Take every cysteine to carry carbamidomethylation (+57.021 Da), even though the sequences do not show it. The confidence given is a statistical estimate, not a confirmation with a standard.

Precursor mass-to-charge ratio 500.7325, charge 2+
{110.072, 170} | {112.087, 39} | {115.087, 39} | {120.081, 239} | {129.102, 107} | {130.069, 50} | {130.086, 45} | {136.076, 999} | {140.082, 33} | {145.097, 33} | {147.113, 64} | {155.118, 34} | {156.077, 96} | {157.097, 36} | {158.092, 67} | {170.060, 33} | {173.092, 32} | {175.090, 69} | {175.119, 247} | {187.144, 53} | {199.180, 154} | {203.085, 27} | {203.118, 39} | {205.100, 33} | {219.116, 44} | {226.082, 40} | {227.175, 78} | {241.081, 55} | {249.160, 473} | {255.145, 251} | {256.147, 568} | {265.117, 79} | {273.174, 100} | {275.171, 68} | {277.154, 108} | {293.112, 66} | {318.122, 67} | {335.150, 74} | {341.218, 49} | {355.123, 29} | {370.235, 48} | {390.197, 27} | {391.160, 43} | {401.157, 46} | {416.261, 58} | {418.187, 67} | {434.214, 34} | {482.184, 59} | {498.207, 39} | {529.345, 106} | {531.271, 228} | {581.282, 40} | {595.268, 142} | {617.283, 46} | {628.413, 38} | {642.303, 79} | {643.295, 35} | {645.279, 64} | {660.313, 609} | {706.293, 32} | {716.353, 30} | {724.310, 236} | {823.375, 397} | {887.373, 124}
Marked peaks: y1 = 175.119, y2 = 335.150, y3 = 482.184, y4 = 595.268, y5 = 724.310, y6 = 887.373, b2 = 277.154, y1-NH3 = 158.092, y2-NH3 = 318.122, y3-CH4SO = 418.187, y4-CH4SO = 531.271, y5-CH4SO = 660.313, y6-CH4SO = 823.375, a2 = 249.160, imm R-NH3 = 112.087, imm Y = 136.076
Best match: IYELM(ox)CR 99%
PTMs: oxidation on M5 | Elemental formula: C42H69N11O13S2 | Mass error: -1.3 ppm | Bonds covered: 6 of 6 | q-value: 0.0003 | Residues whose order the peaks leave open: none

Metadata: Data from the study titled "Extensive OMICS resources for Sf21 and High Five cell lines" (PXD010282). The study's record names Spodoptera frugiperda and Trichoplusia ni. The sample: strain: Sf21; material: cells; extract: tryptic peptides, high pH reversed-phase prefractionated; method: MaxQuant Andromeda peak list, HCD FTMS. Protease for the digest: trypsin. Fragments with a clear isotope pattern were recalculated as singly charged ions.